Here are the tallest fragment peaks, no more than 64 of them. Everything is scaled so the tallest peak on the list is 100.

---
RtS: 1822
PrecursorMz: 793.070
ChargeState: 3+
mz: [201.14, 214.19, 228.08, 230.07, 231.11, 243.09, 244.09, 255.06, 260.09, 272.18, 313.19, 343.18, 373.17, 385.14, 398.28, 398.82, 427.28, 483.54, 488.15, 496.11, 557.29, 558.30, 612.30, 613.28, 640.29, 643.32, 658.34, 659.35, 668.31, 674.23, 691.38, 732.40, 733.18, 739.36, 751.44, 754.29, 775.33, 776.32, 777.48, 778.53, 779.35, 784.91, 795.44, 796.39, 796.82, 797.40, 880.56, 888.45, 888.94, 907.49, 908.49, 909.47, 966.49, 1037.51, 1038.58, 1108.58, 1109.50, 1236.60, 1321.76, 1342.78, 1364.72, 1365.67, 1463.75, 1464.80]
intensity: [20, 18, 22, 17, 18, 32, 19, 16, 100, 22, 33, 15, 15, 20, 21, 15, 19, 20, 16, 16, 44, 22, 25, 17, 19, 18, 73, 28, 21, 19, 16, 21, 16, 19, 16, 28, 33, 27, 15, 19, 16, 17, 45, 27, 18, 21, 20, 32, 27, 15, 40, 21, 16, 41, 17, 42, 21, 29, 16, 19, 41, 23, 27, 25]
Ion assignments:
272.18 → y2
385.14 → y3
557.29 → y5
658.34 → y6
795.44 → y7
398.28 → y7 2+
908.49 → y8
1037.51 → y9
1108.58 → y10
1236.60 → y11
1364.72 → y12
1463.75 → y13
732.40 → y13 2+
796.82 → y14 2+
888.45 → y16 2+
260.09 → b2
373.17 → b3
488.15 → b4
640.29 → y6-H2O
243.09 → b2-NH3
659.35 → y6 M+1
909.47 → y8 M+1
1038.58 → y9 M+1
1109.50 → y10 M+1
1365.67 → y12 M+1
1464.80 → y13 M+1
Interpretation: MQLDNPSKVQQAELHTGS[+27.9949]LPR, 0.85; else none of these, 0.15
Mods: formylation on S18; Formula: C100H165N31O34S

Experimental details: The sample derives from Homo sapiens. Recorded for this sample: strain: HEK293A; material: cells; genotype: co-transfected NTD-RRP1B and CTD-PP1g split TurboID; treatment: biotin labeling; time: 4 h biotin labeling; extract: streptavidin affinity purification, on-bead digestion. The proteins underwent trypsin digestion. How were the spectra acquired? On LTQ Orbitrap, using HCD. Expect fragment mass errors of up to 0.5 m/z.